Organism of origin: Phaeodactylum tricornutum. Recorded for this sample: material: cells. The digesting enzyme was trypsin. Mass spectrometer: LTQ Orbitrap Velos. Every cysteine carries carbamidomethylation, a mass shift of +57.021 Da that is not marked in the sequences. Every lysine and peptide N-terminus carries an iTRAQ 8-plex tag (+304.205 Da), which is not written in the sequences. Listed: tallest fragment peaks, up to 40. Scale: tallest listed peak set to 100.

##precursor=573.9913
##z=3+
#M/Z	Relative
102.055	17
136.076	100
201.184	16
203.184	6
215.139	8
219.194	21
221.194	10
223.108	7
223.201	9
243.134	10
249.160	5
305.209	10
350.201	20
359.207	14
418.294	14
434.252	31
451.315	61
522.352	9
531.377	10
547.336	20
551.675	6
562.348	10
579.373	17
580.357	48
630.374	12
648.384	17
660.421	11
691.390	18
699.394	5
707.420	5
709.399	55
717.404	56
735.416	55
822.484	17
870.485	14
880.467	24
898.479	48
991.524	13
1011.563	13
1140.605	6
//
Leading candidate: ELTSYLEEK
Confidence in the match: confident, 99%
Modifications: only the fixed ones; Intensity explained: 77%; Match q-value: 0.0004; Source protein: SAP domain-containing protein (PHATRDRAFT_43037, B7FQE7); Precursor neutral mass: 1718.952 Da; Residues the ladder does not order: none
Annotated peaks:
y(1): 451.315
y(2): 580.357
y(3): 709.399
y(4): 822.484
b(1): 434.252
b(2): 547.336
b(3): 648.384
b(4): 735.416
b(5): 898.479
b(6): 1011.563
b(7): 1140.605
y(2)-H2O: 562.348
y(3)-H2O: 691.390
b(3)-H2O: 630.374
b(4)-H2O: 717.404
b(5)-H2O: 880.467
a(4): 707.420
a(5): 870.485
internal-LT: 215.139
internal-LE: 243.134
immonium E: 102.055
immonium Y: 136.076
tag ion: 305.209